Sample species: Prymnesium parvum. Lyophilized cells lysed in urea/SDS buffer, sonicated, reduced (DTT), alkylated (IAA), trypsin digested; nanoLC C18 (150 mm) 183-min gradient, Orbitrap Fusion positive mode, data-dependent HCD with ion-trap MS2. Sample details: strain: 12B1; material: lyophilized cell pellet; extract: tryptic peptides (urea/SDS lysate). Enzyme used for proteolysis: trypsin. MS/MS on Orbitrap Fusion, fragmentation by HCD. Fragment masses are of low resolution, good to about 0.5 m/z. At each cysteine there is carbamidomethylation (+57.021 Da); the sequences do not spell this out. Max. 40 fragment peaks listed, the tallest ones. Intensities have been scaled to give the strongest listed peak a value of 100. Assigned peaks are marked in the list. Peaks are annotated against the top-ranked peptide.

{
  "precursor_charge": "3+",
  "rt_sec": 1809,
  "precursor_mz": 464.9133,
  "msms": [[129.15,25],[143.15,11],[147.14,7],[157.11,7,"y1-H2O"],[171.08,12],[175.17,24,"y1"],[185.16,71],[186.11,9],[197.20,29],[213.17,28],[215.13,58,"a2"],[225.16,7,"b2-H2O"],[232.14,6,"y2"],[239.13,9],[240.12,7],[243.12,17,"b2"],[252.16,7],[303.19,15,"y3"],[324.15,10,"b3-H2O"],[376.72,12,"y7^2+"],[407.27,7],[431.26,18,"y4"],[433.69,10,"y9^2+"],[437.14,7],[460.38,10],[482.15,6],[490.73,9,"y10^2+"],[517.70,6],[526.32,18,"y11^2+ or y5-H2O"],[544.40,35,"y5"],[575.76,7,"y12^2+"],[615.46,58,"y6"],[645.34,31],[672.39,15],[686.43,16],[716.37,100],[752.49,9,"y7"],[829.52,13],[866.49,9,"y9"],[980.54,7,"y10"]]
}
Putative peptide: EIVANGGHAIQAGR
Est. probability: 0.99
Other possibilities: none
PTMs: none
Chemical formula: C58H97N21O19
Calculated monoisotopic mass: 1391.7270 Da
Precursor error: -6.4 ppm
Cleavages seen: 10 of 13
Source protein: Protochlorophyllide reductase (AB1Y20_011385, A0AB34IQG2)
Species: Prymnesium parvum
Residues whose order the peaks leave open: E1-I2, V3-A4